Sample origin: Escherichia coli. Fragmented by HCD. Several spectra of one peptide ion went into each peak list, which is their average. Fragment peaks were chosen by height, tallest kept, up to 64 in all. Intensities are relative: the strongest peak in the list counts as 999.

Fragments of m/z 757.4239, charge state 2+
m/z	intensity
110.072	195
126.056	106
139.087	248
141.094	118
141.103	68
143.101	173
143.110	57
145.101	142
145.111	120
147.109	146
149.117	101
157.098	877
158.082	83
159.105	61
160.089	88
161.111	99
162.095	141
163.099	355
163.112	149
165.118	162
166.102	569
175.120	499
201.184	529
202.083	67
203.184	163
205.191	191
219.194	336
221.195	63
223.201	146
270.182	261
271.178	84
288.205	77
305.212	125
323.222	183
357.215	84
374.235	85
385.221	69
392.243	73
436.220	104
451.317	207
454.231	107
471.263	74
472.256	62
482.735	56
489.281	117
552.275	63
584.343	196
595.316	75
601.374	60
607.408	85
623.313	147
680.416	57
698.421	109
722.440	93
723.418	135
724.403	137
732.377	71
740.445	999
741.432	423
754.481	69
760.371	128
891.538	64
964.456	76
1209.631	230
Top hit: [+304.2054]-SC[+57.0215]AHFGVK[+304.2054]
How sure: 0.90
Molecular formula: C53[13C]14H108N18[15N]2O17S
Explained intensity: 14%
Cleavages seen: 7 of 7
Residues the ladder does not order: none
Fragment annotation:
ion	m/z
y1	451.317
imm. H	110.072
b3	623.313
b4	760.371
intact tag	305.212
b5²⁺	454.231
y3	607.408
b6	964.456
a3	595.316
b1	392.243
a4	732.377
y4	754.481
y5	891.538
b2	552.275
b6²⁺	482.735